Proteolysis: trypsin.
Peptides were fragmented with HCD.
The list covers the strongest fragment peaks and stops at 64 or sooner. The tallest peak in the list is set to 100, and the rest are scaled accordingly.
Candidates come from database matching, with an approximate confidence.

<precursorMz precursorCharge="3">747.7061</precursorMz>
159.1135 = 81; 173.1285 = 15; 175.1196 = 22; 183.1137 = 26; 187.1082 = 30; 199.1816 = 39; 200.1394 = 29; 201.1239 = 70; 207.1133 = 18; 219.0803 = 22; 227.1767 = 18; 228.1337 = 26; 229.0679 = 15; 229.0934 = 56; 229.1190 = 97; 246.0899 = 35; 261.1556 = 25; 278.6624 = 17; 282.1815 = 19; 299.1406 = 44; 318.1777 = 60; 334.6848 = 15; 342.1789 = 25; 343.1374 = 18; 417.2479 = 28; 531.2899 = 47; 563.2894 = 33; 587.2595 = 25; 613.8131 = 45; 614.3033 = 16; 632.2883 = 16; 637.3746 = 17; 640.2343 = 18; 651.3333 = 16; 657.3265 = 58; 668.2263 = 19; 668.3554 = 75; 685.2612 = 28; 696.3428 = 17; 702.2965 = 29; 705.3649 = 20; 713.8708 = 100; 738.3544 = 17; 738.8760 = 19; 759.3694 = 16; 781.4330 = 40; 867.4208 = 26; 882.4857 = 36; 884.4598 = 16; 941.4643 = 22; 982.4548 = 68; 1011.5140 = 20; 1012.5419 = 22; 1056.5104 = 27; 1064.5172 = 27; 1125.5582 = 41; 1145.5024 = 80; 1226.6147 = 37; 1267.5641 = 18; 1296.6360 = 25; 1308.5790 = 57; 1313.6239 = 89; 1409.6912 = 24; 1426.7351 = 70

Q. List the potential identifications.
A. IDMNNNILSTNETIHNVGNK 0.99

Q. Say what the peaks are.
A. 199.1816 is internal-IL-CO; 200.1394 is internal-NI-CO; 201.1239 is a2; 227.1767 is internal-IL; 228.1337 is internal-NI; 229.0934 is internal-NN; 229.1190 is b2; 246.0899 is internal-MN; 261.1556 is y2; 318.1777 is y3; 342.1789 is internal-NNI; 343.1374 is internal-NNN; 417.2479 is y4; 531.2899 is y5; 563.2894 is y10(2+); 613.8131 is y11(2+); 651.3333 is y6-NH3; 657.3265 is y12(2+); 668.3554 is y6; 685.2612 is b6-NH3; 702.2965 is b6; 705.3649 is y13-NH3(2+); 713.8708 is y13(2+); 781.4330 is y7; 882.4857 is y8; 884.4598 is y16(2+); 941.4643 is y17(2+); 982.4548 is b18-NH3(2+); 1011.5140 is y9; 1064.5172 is y19(2+); 1125.5582 is y10; 1226.6147 is y11; 1296.6360 is y12-NH3; 1409.6912 is y13-NH3; 1426.7351 is y13

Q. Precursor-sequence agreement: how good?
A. Theory gives m/z 747.7025; the error is then +4.9 ppm.

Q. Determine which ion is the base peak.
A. At m/z 713.8708 the ion is y13(2+), which denotes the last 13 residues (LSTNETIHNVGNK), charge 2+.

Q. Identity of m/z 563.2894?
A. For m/z 563.2894, the assignment is y10(2+): the last 10 residues (NETIHNVGNK), charge 2+.

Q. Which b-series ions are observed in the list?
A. b2 and b6.